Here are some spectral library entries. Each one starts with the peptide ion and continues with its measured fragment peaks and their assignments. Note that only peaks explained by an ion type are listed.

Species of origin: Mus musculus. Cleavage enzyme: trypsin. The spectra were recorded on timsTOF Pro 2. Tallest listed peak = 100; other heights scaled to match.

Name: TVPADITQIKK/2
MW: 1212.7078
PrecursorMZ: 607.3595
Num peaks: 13
275.207 12 y2
397.204 32 int(PADI)
471.294 8 int(TQIK)
498.304 11 y9-H2O^2
499.320 11 y4-NH3
507.304 66 y9^2
617.397 33 y5
626.312 15 int(PADITQ)
845.505 60 y7
899.502 8 y8-NH3
916.549 47 y8
996.567 10 y9-NH3
1013.594 100 y9
Est. probability: 0.99

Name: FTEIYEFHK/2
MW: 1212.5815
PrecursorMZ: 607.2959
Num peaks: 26
221.128 27 a2
231.110 37 b2-H2O
249.126 7 b2
257.138 11 int(FH-CO)
284.169 76 y2
285.132 25 int(FH)
293.110 20 int(YE)
350.168 6 a3
360.154 25 b3-H2O
378.162 16 b3
396.164 11 int(EFH-H2O)
406.194 24 int(EIY)
414.174 21 int(EFH)
431.237 49 y3
440.183 15 int(YEF)
533.764 5 y8^2
535.237 25 int(EIYE)
542.265 20 y4-H2O
553.266 10 int(IYEF)
560.283 24 y4
723.343 100 y5
836.425 75 y6
947.462 8 y7-H2O
948.461 22 y7-NH3
965.471 75 y7
1066.519 48 y8
Est. probability: 0.99

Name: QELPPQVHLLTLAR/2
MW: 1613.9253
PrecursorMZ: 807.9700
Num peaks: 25
241.080 4 b2-NH3
258.105 8 b2
342.217 4 y3-NH3
343.197 3 a3
353.178 11 b3-H2O
354.165 6 b3-NH3
371.189 20 b3
422.235 6 int(PPQV)
460.285 5 y4
461.792 3 y8^2
559.292 5 int(PPQVH)
573.371 9 y5
574.348 10 y10^2
622.875 100 y11^2
679.416 14 y12^2
686.461 4 y6
798.966 25 p-H2O^2
799.461 52 p-NH3^2
823.515 13 y7
922.579 11 y8
1033.617 3 y9-NH3
1147.694 42 y10
1244.748 52 y11
1357.833 4 y12
1358.833 4 y12 13C
Est. probability: 0.99

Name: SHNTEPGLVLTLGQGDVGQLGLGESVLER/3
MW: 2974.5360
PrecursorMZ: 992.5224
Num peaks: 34
357.176 19 int(GLGE)
417.245 34 y3
418.691 21 b8^2
566.290 42 b11-H2O^2
569.228 48 b5
575.291 20 b11^2
603.342 26 y5
622.838 12 b12-H2O^2
623.327 35 b12-NH3^2
660.358 13 b13^2
660.855 19 b13^2 13C
732.389 13 y6
789.410 93 y7
810.397 17 b16^2
828.923 11 y16^2
836.391 15 b8
857.439 28 y17^2
859.941 23 b17^2
860.439 28 b17^2 13C
902.492 18 y8
935.458 43 b9
943.966 15 b19-NH3^2
952.478 24 b19^2
959.519 100 y9
1009.012 13 b20^2
1009.521 28 b20^2 13C
1037.541 19 b21^2
1048.545 51 b10
1072.598 39 y10
1073.600 41 y10 13C
1257.683 32 y12
1258.684 47 y12 13C
1271.659 16 b26-NH3^2
1319.687 19 b13
Est. probability: 0.99